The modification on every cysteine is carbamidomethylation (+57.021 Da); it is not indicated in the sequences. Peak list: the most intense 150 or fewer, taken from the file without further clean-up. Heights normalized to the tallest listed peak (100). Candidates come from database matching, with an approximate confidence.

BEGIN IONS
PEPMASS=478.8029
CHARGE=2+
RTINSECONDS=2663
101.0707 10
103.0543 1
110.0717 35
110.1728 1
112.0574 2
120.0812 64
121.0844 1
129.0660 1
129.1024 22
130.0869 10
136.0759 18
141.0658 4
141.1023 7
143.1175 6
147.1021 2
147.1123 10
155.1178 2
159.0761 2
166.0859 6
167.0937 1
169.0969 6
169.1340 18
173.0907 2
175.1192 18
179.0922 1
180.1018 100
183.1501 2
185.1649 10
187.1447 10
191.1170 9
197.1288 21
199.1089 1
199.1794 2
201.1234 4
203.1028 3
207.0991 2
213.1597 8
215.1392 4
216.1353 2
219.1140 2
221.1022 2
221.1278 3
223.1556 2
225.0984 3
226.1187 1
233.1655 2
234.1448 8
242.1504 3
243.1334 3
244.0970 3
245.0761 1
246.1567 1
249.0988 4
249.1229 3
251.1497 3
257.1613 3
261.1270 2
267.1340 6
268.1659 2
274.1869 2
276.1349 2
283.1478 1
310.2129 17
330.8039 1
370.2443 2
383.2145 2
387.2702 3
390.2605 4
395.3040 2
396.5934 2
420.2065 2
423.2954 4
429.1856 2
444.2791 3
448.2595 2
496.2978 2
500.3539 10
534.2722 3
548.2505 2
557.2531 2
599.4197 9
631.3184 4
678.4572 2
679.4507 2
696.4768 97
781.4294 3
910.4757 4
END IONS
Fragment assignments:
y1+ +R: 175.1192
y2+ +V: 274.1869
y3+ +I: 387.2702
y4+ +L: 500.3539
y5+ +V: 599.4197
y6+ +P: 696.4768
b2+ +LM(+15.99): 261.1270
y2-NH3+: 257.1613
y3-NH3+: 370.2443
y6-NH3+: 679.4507
b2-CH4SO+: 197.1288
PVL internal: 310.2129
PVLI internal: 423.2954
Likeliest peptide: LM(+15.99)PVLIVR
Conf.: very strong
Alternatives: none close
Mods: oxidation on M2
Elemental formula: C44H81N11O10S
Theoretical neutral mass: 955.5889 Da
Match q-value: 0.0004
Source protein: Ion-translocating oxidoreductase complex subunit C (nqrA, S6A3L1)
Position in protein: 388-395
Observed mass: 955.591 Da
Stretches of unproven order: L1-M2

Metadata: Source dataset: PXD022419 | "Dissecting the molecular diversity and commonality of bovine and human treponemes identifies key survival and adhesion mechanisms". The sample: organism: Treponema pedis; material: cell pellet. The protease used was trypsin. Instrument: Q Exactive.